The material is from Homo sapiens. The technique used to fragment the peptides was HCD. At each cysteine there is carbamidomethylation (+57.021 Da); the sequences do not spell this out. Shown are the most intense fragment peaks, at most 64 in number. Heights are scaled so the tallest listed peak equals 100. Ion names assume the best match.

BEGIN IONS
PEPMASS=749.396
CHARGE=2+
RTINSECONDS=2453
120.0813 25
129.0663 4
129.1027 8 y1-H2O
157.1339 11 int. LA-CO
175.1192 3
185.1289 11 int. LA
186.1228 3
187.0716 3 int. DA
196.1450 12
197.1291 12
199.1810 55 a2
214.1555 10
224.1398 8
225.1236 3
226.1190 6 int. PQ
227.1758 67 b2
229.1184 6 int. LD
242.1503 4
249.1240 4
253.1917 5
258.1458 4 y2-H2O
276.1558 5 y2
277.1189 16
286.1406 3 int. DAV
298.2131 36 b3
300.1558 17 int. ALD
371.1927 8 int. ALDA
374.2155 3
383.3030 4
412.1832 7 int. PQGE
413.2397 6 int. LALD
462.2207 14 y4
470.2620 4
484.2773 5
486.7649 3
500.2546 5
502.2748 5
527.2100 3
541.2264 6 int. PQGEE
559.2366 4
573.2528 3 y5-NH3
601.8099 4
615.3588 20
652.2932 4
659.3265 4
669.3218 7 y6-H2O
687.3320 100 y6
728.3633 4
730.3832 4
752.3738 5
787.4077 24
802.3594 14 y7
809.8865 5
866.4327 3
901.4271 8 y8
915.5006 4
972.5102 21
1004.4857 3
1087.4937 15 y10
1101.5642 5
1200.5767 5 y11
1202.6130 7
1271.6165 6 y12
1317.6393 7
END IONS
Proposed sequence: LLALDAVDPQGEEK, 0.99
Modified residues: none
Monoisotopic mass: 1496.7722 Da
Backbone bonds with an ion: 8 of 13
From protein: BAG family molecular chaperone regulator 5 (BAG5, Q9UL15)
Neutral mass: 1496.777 Da